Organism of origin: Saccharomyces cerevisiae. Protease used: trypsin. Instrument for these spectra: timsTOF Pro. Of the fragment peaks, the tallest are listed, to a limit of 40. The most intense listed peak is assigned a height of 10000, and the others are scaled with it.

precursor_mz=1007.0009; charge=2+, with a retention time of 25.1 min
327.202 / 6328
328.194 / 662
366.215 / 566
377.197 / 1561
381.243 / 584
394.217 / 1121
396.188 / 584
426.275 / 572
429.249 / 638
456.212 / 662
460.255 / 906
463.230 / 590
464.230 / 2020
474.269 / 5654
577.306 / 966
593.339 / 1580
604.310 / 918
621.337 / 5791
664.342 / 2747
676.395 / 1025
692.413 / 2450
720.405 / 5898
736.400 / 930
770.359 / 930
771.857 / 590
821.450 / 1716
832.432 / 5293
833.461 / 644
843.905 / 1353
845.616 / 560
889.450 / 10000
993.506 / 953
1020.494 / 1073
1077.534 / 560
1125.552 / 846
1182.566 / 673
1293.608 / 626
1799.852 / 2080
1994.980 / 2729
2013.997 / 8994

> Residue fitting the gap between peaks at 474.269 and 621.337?
Delta = 147.068; match: phenylalanine (F) (residue mass 147.068).

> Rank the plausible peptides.
NVIFFVTDGMGPASLSMAR (prob. 99%)

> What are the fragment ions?
889.450 is y9, 327.202 is b3, 720.405 is b6, 621.337 is b5, 474.269 is b4, 832.432 is y8, 664.342 is y6, 692.413 is a6, 1799.852 is y17, 464.230 is y4, 821.450 is b7, 593.339 is a5, 377.197 is y3, 843.905 is y16++, 1020.494 is y10, 577.306 is y5, 993.506 is b9, 770.359 is y15++, 604.310 is b5-NH3, 1293.608 is y13, 1077.534 is y11

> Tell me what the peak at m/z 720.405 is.
That peak, m/z 720.405, is b6: the first 6 residues (NVIFFV), charge 1+.

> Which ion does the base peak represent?
The m/z 889.450 peak is y9, meaning the last 9 residues (GPASLSMAR), charge 1+.

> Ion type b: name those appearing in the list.
b3, b4, b5, b6, b7 and b9.